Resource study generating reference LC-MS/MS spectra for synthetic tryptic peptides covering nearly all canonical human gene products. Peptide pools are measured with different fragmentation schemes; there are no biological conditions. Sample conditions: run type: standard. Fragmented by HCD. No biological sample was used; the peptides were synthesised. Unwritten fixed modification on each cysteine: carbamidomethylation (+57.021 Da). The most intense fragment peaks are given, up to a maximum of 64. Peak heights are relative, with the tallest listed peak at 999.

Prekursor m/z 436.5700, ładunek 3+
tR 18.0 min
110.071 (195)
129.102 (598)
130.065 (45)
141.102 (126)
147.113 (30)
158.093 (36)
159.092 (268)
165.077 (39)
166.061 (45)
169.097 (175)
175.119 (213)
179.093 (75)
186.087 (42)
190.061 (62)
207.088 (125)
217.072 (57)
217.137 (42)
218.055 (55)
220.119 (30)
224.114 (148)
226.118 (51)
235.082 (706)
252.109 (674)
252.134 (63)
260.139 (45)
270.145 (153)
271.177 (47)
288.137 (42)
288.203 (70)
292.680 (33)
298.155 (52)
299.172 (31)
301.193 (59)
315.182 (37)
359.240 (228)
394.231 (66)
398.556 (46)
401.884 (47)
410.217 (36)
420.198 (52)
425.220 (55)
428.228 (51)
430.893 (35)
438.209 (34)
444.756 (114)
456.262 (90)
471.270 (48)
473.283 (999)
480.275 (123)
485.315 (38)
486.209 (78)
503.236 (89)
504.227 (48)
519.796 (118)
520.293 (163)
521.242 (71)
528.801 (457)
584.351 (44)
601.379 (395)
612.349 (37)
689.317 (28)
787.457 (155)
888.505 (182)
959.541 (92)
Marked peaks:
y1 +R: 175.119
y2 +I: 288.203
y3 +A: 359.240
y4 +N: 473.283
y5 +K: 601.379
y5^2+: 301.193
y6 +W: 787.457
y6^2+: 394.231
y7 +T: 888.505
y7^2+: 444.756
y8 +A: 959.541
y8^2+: 480.275
y9^2+ +P: 528.801
y10^3+ +H: 398.556
b2 +NH: 252.109
b4 +PA: 420.198
b5 +T: 521.242
y1-NH3: 158.093
y2-NH3: 271.177
y5-NH3: 584.351
y5-NH3^2+: 292.680
y8-H2O^2+: 471.270
y9-H2O^2+: 519.796
y9-NH3^2+: 520.293
b2-NH3: 235.082
b5-H2O: 503.236
b6-H2O: 689.317
a2: 224.114
precursor-NH3^3+: 430.893
PA-CO internal: 141.102
PA internal: 169.097
NA internal: 186.087
PAT-H2O internal: 252.134
TW-CO internal: 260.139
PAT internal: 270.145
TW internal: 288.137
NAI internal: 299.172
WK internal: 315.182
imm(H): 110.071
imm(W): 159.092
Putative peptide: NHPATWKNAIR
P(correct): 99%
Elemental formula: C58H90N20O15 | Observed mass: 1306.688 Da